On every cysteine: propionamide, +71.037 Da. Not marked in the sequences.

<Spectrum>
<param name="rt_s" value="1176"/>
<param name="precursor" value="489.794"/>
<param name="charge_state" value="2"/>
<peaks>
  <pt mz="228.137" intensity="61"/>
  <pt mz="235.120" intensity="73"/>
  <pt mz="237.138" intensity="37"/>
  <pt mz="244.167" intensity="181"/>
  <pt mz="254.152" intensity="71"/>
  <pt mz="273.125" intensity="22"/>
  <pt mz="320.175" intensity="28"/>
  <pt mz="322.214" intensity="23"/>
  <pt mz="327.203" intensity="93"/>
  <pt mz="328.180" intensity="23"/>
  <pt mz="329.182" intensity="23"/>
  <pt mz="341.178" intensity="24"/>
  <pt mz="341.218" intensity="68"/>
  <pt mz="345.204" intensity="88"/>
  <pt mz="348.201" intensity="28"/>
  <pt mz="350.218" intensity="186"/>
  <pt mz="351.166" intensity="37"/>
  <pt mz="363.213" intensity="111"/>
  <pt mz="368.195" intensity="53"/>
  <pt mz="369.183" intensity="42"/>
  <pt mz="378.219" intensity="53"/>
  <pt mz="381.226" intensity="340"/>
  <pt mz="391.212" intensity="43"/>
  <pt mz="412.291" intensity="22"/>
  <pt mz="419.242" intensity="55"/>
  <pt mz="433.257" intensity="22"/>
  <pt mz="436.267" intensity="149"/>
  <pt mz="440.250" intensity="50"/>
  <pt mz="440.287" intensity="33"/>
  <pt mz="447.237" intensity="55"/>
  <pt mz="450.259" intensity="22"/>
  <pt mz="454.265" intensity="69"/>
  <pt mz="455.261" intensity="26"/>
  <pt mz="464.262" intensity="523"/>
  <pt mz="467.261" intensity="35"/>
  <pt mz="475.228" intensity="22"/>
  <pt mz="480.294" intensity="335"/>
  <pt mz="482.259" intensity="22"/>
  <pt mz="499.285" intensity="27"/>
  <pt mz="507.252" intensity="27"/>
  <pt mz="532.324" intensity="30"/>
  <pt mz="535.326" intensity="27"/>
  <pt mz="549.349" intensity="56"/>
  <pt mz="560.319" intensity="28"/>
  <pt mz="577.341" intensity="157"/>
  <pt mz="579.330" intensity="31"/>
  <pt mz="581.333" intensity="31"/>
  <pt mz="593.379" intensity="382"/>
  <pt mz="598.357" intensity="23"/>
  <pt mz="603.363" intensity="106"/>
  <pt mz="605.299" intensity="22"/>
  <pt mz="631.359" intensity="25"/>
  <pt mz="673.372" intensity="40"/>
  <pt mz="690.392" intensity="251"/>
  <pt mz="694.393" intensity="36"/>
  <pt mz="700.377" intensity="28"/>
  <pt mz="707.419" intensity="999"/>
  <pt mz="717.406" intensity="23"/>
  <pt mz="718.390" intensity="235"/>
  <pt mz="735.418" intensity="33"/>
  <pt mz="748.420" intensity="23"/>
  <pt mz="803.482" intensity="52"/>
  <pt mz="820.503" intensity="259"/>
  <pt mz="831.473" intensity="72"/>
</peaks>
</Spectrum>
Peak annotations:
228.137: IN internal
235.120: HP internal
237.138: VH internal
244.167: y2
254.152: b3-H2O
327.203: NIV internal
329.182: TIN internal
341.218: INI internal
350.218: IVH internal
363.213: y3-H2O
368.195: b4-H2O
369.183: b4-NH3
381.226: y3
440.287: INIV internal
464.262: NIVH internal
480.294: y4
482.259: b5-NH3
499.285: b5
581.333: b6-NH3
593.379: y5
598.357: b6
690.392: y6-NH3
707.419: y6
717.406: b7-H2O
718.390: b7-NH3
735.418: b7
803.482: y7-NH3
820.503: y7
Top hit: GTINIVHPK (prob. 0.99)
Modified residues: none
Share of listed intensity explained: 74%
Cleavages seen: 6 of 8
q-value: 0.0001
Cleavage: one end was not made by the enzyme

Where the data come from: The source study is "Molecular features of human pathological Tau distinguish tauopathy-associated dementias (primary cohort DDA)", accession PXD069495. Taxonomy: Homo sapiens. The digesting enzyme was trypsin. The mass spectrometer used for acquisition was timsTOF Pro.